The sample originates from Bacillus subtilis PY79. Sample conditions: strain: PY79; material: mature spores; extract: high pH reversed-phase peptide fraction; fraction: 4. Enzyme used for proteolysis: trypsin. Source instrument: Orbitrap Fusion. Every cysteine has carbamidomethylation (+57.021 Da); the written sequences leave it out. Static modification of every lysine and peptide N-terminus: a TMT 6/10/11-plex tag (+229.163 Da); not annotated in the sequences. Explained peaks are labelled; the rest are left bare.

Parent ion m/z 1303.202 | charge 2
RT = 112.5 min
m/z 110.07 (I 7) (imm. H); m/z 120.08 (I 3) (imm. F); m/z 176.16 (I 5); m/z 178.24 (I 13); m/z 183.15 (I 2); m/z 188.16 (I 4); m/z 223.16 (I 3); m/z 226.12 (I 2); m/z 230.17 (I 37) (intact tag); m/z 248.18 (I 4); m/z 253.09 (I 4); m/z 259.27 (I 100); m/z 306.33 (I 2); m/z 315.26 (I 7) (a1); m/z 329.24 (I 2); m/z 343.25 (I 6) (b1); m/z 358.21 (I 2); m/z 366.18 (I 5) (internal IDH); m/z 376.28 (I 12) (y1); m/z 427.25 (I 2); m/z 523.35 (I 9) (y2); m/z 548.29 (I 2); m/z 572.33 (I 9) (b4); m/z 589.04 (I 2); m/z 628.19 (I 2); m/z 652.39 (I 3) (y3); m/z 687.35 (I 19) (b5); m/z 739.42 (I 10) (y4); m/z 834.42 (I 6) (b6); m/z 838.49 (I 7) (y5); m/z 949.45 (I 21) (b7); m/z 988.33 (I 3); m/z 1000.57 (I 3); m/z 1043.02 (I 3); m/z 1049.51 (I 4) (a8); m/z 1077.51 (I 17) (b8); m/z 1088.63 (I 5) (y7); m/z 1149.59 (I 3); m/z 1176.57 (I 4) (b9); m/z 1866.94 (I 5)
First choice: LGGDDFDQVIIDHLVSEFK
Assignment confidence: near certain, 99%
Molecular formula: C113[13C]8H187N25[15N]2O36 | Cleavages seen: 13 of 18 | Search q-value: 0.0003 | Organism: Bacillus subtilis | Neutral mass: 2604.389 Da | Stretches of unproven order: G2-D4, I10-D12, H13-L14